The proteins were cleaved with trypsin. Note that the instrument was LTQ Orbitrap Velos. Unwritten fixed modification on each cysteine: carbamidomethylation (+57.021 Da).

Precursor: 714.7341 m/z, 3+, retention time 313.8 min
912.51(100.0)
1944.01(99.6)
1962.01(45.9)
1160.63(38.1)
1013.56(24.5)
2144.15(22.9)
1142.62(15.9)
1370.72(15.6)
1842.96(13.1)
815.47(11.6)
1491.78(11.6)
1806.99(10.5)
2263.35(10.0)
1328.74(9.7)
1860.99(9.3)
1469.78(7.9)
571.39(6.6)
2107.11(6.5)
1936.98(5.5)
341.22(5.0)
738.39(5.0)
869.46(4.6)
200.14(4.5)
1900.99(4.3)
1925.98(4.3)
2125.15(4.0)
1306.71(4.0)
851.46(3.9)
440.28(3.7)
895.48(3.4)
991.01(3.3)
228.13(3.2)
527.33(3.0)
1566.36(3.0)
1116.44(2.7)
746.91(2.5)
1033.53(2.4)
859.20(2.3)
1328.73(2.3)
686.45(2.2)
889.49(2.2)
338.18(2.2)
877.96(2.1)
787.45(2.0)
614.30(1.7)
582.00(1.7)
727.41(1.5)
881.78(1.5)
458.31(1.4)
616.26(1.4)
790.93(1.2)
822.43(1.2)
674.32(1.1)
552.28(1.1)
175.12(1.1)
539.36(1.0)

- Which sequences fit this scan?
  NIIVVGESGLFTPEDIALVR (confidence 99%)

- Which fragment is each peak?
  y(1) 175.12, a(2) 200.14, b(2) 228.13, b(3) 341.22, b(4) 440.28, y(4) 458.31, b(5) 539.36, y(5) 571.39, y(7) 815.47, b(9)-H2O 851.46, b(9) 869.46, y(8)-NH3 895.48, y(8) 912.51, y(9) 1013.56, y(10)-H2O 1142.62, y(10) 1160.63